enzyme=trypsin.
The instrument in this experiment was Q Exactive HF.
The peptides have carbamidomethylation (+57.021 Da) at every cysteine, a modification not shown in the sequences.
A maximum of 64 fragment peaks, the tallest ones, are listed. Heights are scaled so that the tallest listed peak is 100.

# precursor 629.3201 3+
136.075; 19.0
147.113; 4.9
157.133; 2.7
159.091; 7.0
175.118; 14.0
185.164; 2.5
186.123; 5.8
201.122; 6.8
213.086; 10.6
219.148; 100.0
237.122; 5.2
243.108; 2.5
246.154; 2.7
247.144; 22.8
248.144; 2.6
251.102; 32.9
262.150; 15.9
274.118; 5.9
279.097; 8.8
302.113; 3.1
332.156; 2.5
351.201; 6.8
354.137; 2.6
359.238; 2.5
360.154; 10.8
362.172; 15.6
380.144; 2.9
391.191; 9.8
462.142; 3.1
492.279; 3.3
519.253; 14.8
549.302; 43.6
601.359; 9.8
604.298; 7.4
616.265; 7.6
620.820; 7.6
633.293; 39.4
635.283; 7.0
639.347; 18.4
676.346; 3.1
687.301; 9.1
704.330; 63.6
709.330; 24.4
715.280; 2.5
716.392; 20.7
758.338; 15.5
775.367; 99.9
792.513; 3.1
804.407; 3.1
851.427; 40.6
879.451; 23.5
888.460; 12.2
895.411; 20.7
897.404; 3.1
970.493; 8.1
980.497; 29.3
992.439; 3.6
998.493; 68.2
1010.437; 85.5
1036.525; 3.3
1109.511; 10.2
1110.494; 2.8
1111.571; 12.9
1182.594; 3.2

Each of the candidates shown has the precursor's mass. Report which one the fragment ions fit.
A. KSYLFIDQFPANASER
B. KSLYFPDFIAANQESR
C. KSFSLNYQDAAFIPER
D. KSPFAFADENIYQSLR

It's B: KSLYFPDFIAANQESR. Per candidate, the matched b and y ions number 4 for A, 12 for B, 1 for C and 1 for D.

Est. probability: 0.99
Ions assigned:
imm Y	136.08
y1	175.12
int. SL	201.12
int. PD	213.09
int. NQ	243.11
y2	262.15
int. FPD	360.15
y3	391.19
b4	492.28
y4	519.25
y5-NH3	616.27
y5	633.29
b5	639.35
y6-NH3	687.30
y6	704.33
y7-NH3	758.34
y7	775.37
b7	851.43
a8	970.49
b8	998.49
b9	1111.57
Probably co-isolated: FVDWCPTGFK [z=2] - y1 147.11, b2 247.14, y3 351.20, y5 549.30, y6 709.33, y7 895.41, y8 1010.44